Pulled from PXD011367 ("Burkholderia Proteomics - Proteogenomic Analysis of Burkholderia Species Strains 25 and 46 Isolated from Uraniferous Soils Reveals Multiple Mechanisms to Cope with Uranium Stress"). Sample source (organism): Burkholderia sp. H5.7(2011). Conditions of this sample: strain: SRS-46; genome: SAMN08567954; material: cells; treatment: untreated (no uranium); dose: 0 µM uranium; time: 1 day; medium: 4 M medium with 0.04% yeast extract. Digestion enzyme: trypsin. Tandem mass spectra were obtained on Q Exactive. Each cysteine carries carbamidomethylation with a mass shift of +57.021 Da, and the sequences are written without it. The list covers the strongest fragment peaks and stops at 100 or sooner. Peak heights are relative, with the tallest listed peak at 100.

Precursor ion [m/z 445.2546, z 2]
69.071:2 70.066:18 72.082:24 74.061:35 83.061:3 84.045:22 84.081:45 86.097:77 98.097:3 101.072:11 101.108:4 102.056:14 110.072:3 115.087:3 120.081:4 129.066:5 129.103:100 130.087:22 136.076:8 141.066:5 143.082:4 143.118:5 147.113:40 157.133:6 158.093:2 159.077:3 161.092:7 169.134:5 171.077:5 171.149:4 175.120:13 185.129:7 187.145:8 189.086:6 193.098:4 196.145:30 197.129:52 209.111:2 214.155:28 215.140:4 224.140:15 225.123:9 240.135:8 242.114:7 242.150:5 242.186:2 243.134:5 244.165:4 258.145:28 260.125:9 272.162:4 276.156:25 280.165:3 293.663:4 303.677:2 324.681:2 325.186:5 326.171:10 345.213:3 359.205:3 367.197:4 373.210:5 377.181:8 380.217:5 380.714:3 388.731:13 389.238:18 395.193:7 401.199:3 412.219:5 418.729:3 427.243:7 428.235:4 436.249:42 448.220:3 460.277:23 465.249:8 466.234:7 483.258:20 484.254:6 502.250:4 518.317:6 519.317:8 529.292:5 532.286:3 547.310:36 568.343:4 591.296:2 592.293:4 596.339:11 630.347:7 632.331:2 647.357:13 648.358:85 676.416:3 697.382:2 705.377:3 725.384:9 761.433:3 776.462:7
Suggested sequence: QLTSALEK
Confidence: 99%
Modifications: none
Formula: C38H68N10O14
Monoisotopic mass: 888.4916 Da
Matched intensity: 73%
Backbone bonds with an ion: 6 of 7
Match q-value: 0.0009
Residues the ladder does not order: Q1-L2
Peak assignments:
74.061 immonium T
84.045 immonium E-H2O
84.081 immonium K-NH3
86.097 immonium L/I
101.072 a1
101.108 immonium K
102.056 immonium E
129.103 y1-H2O
130.087 y1-NH3
141.066 internal SA-H2O
147.113 y1
157.133 internal AL-CO
159.077 internal SA
161.092 internal TS-CO
171.077 internal TS-H2O
185.129 internal AL
187.145 internal LT-CO
189.086 internal TS
197.129 internal LT-H2O
214.155 a2
215.140 internal LT
224.140 b2-H2O
225.123 b2-NH3
242.114 internal TSA-H2O
242.150 b2
243.134 internal LE
258.145 y2-H2O
260.125 internal TSA
272.162 internal SAL
276.156 y2
324.681 y6 2+
325.186 b3-H2O
326.171 b3-NH3
373.210 internal LTSA
389.238 y3
412.219 b4-H2O
436.249 precursor-H2O 2+
460.277 y4
483.258 b5-H2O
547.310 y5
596.339 b6-H2O
630.347 y6-H2O
648.358 y6
725.384 b7-H2O